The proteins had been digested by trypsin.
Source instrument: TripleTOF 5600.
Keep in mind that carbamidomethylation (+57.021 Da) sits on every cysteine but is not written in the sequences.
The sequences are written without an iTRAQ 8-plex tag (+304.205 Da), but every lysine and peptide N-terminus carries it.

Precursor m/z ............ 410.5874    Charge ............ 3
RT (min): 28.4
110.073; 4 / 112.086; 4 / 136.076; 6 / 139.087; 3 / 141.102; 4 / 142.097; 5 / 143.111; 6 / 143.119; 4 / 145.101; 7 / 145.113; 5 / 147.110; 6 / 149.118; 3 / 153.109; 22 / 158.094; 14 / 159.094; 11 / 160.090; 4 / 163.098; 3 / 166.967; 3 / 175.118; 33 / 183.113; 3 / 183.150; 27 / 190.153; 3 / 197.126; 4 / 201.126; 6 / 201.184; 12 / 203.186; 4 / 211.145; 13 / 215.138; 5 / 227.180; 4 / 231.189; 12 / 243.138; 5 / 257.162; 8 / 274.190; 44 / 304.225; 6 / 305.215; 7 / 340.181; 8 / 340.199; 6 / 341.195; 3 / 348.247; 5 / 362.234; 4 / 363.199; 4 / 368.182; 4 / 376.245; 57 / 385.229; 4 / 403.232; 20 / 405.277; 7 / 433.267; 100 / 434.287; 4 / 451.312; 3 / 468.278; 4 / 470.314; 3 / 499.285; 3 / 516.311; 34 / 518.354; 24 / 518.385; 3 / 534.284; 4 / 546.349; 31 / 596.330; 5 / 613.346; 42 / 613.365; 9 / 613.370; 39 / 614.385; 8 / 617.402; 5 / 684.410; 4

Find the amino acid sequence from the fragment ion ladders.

The neutral mass of the precursor (m/z 410.5874, 3+) is 1228.740 Da.

y ions: C-terminus first, starting mass water plus a proton (19.018):
y1 175.118: +156.100 = R
y2 274.190: +99.072 = V
y3 403.232: +129.042 = E
y4 516.311: +113.079 = L/I
y5 613.365: +97.054 = P
y6 684.410: +71.045 = A
MH+ exceeds the last y ion by 545.34, corresponding to a gap that may be L/I + Q, after taking off the terminal +304.21 (this step gives no order)

b-ion ladder, read starting at the N-terminus, from a single proton (1.007):
b1 376.245: +375.238 = A with the terminal +304.21
b2 433.267: +57.022 = G
b3 546.349: +113.082 = L/I
b4 617.402: +71.053 = A

Peptide match AGLAPLEVR; calc. mass 1228.745 Da. The masses do not tell L from I, so that choice is not read from the ladders.

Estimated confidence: 0.99
Fragment matches: 433.267: b2; 376.245: b1; 274.190: y2; 516.311: y4; 175.118: y1; 546.349: b3; 183.150: int PL-CO; 518.354: a3; 403.232: y3; 158.094: y1-NH3; 211.145: int PL; 613.365: y5; 257.162: y2-NH3; 405.277: a2; 617.402: b4; 596.330: y5-NH3; 684.410: y6; 112.086: imm(R-NH3); 499.285: y4-NH3